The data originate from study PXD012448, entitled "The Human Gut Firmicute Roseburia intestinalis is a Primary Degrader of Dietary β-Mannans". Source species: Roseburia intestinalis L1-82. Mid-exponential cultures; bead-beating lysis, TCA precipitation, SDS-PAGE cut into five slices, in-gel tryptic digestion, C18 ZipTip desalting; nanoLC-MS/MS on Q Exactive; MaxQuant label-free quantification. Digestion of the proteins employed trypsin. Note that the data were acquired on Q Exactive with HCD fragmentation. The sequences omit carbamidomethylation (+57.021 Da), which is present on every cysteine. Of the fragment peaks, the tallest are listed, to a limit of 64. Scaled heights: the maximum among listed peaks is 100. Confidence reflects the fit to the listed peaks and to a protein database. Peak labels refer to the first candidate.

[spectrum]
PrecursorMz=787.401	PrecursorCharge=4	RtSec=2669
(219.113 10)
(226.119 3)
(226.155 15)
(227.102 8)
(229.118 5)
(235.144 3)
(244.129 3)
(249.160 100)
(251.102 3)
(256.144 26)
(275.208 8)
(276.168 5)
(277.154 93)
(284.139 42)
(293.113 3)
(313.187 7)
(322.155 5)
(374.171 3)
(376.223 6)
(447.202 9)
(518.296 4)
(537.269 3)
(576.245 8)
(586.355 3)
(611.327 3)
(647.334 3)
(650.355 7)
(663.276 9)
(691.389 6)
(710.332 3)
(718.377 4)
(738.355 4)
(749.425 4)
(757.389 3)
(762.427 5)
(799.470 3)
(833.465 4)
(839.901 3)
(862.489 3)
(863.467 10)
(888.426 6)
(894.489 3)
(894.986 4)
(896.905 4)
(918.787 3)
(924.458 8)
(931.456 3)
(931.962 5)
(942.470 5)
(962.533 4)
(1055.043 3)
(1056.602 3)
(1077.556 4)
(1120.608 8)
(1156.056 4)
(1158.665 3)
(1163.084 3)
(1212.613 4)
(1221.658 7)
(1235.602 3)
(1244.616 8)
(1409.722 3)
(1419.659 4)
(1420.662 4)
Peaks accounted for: 226.155 (int PK), 227.102 (int PE), 244.129 (int N(deam)K), 249.160 (a2), 256.144 (int PW-CO), 275.208 (y2), 277.154 (b2), 284.139 (int PW), 293.113 (int YE), 313.187 (int SPK), 374.171 (int PEF), 376.223 (b3), 447.202 (int PWY), 537.269 (y4), 576.245 (int PWYE), 586.355 (y5-CH4SO), 611.327 (y11^2+), 650.355 (y5), 663.276 (int PWYES), 749.425 (y6), 799.470 (y7-CH4SO), 863.467 (y7), 924.458 (y24^3+), 942.470 (y17^2+), 962.533 (y8), 1055.043 (y19^2+), 1056.602 (y10-CH4SO), 1120.608 (y10), 1163.084 (y21^2+), 1212.613 (y22-CH4SO^2+), 1221.658 (y11), 1235.602 (y22-H2O^2+), 1244.616 (y22^2+), 1409.722 (y13)
First choice: LYVPWYESPKPEFTGMTGTVNVLM(ox)N(deam)KK
Assignment confidence: 0.98
Elemental formula: C145H220N32O42S2
Matched intensity: 78%
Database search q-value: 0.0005
Species: Roseburia intestinalis
Measured neutral mass: 3145.575 Da